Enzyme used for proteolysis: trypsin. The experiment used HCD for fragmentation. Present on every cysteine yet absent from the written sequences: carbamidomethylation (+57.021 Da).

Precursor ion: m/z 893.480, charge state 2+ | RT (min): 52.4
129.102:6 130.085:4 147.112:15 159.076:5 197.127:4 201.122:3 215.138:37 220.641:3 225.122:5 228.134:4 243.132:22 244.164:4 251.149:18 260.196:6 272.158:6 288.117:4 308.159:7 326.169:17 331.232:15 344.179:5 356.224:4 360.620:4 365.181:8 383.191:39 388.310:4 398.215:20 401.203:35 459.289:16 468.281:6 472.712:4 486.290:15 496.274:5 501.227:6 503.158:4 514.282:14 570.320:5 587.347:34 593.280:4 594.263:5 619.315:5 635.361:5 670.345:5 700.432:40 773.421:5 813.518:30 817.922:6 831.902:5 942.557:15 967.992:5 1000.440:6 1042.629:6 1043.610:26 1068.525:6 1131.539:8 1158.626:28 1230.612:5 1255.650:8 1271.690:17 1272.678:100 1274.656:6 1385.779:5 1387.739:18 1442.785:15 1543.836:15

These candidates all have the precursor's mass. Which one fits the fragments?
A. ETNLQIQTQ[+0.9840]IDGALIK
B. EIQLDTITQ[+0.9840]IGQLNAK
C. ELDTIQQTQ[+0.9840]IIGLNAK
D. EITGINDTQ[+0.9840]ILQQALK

The answer is D. b and y ions matched: 2 for A, 3 for B, 3 for C and 18 for D.

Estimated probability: 99%
Peak identities: 129.102 = y1-H2O, 130.085 = y1-NH3, 147.112 = y1, 159.076 = int TG, 215.138 = a2, 225.122 = b2-H2O, 228.134 = int IN, 243.132 = b2, 260.196 = y2, 272.158 = int ITG, 326.169 = b3-H2O, 331.232 = y3, 344.179 = b3, 383.191 = b4-H2O, 401.203 = b4, 459.289 = y4, 486.290 = a5, 496.274 = b5-H2O, 514.282 = b5, 570.320 = y5-NH3, 587.347 = y5, 700.432 = y6, 813.518 = y7, 942.557 = y8, 1043.610 = y9, 1068.525 = b10-H2O, 1158.626 = y10, 1255.650 = y11-NH3, 1272.678 = y11, 1385.779 = y12, 1442.785 = y13, 1543.836 = y14